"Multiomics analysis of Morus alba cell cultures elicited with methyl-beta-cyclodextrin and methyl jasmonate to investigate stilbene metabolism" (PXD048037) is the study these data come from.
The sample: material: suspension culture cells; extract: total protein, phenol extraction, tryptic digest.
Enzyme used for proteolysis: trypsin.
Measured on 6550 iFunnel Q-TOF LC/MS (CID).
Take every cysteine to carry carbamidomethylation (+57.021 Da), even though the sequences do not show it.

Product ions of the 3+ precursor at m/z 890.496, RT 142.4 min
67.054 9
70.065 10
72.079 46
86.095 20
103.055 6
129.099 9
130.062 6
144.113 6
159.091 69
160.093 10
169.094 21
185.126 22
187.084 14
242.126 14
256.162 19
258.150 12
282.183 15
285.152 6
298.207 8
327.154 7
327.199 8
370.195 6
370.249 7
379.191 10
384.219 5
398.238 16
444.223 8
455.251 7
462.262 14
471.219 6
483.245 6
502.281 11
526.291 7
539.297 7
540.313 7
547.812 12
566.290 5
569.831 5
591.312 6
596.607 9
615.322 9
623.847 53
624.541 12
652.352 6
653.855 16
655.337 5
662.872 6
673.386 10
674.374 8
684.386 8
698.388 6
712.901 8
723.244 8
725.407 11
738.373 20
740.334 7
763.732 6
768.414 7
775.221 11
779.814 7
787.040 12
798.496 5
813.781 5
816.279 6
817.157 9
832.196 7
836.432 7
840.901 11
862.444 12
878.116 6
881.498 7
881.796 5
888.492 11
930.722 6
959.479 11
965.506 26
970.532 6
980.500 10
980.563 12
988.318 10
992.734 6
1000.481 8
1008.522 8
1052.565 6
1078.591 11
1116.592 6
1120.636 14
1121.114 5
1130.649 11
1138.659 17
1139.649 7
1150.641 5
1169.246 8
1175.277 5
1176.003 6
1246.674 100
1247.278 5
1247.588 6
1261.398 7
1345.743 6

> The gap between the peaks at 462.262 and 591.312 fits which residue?
Difference 129.050, in line with glutamate (E) (residue mass 129.043).

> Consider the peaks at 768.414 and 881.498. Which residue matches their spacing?
A residue mass of 113.084, that of leucine or isoleucine (L/I), matches the observed gap of 113.084.

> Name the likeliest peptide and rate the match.
ALAAAGAEILVGTWVPALNIFESSLR - 99%

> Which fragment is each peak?
462.262 y4; 591.312 y5; 738.373 y6; 965.506 y8; 483.245 y8++; 1078.591 y9; 1246.674 y11; 623.847 y11++; 1345.743 y12; 673.386 y12++; 185.126 b2; 256.162 b3; 327.199 b4; 398.238 b5; 455.251 b6; 526.291 b7; 655.337 b8; 768.414 b9; 881.498 b10; 980.563 b11; 1138.659 b13; 615.322 y11-NH3++; 836.432 y15-H2O++; 1120.636 b13-H2O; 169.094 int. PA; 444.223 int. VGTW; 70.065 P immonium; 72.079 V immonium; 86.095 L/I immonium; 159.091 W immonium; 160.093 W immonium isotope

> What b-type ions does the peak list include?
b2, b3, b4, b5, b6, b7, b8, b9, b10, b11 and b13.

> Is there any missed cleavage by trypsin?
The peptide contains none.